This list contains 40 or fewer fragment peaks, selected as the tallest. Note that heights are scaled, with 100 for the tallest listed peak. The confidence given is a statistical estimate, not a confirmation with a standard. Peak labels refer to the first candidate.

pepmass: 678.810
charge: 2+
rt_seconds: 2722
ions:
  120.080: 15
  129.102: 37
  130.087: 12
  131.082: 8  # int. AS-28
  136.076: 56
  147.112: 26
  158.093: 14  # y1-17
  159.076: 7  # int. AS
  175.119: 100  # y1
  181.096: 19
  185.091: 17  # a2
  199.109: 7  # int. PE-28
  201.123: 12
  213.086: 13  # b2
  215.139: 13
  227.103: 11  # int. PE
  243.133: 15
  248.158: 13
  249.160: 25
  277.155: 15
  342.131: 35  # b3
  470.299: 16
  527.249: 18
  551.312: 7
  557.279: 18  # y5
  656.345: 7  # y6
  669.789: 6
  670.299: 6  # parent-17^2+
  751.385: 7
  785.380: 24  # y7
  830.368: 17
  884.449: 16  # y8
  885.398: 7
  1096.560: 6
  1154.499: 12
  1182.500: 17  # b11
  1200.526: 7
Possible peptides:
1) DPEMVEVHASSR, 99%
Cleavages seen: 7 of 11
Source protein: A-kinase anchor protein 13 (Akap13, F1M3G7)
Position in protein: 2254-2265
Organism: Rattus norvegicus
Precursor neutral mass: 1355.605 Da
Order not shown by the fragments: D1-P2, H8-S11

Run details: Sample organism: Rattus norvegicus. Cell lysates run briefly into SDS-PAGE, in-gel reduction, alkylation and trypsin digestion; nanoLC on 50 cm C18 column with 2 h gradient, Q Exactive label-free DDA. Experimental condition: material: neonatal cardiomyocyte and sympathetic neuron co-culture cells; treatment: co-culture with sympathetic stellate neurons. Peptides were produced with trypsin as the protease. The instrument used was Q Exactive.